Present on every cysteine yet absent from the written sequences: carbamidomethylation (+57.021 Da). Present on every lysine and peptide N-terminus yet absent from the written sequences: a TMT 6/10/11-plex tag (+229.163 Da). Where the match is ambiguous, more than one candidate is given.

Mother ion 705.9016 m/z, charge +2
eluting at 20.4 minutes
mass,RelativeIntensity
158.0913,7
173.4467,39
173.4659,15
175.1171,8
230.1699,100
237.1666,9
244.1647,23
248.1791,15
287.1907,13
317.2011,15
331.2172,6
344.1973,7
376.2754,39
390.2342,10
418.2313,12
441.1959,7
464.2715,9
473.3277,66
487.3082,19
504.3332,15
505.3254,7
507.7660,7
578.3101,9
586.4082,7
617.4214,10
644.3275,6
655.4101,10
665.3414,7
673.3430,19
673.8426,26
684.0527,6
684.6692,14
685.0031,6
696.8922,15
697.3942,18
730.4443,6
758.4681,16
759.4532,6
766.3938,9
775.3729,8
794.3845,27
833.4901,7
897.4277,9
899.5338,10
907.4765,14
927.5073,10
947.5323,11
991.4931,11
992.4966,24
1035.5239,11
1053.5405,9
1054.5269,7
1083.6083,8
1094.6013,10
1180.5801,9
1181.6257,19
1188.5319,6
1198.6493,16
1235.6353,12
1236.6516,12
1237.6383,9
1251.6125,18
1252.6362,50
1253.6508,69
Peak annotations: 376.28 = y1 +K, 504.33 = y2 +Q, 617.42 = y3 +I, 833.49 = y5 +SE, 947.53 = y6 +N, 1094.60 = y7 +F, 317.20 = b1 +S, 464.27 = b2 +F, 578.31 = b3 +N, 665.34 = b4 +S, 794.38 = b5 +E, 907.48 = b6 +I, 1035.52 = b7 +Q, 487.31 = y2-NH3, 766.39 = a5, 696.89 = precursor-H2O 2+, 697.39 = precursor-NH3 2+, 230.17 = intact tag
Putative peptide: SFNSEIQK [99%]
Formula: C57[13C]8H105N13[15N]2O19 | Monoisotopic mass: 1409.7920 Da | Residues the ladder does not order: none

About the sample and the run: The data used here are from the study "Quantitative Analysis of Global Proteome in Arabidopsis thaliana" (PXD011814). The origin of the sample is Arabidopsis thaliana. The sample: material: seedling. The sample was digested using trypsin. Fragmentation: HCD; instrument: Q Exactive.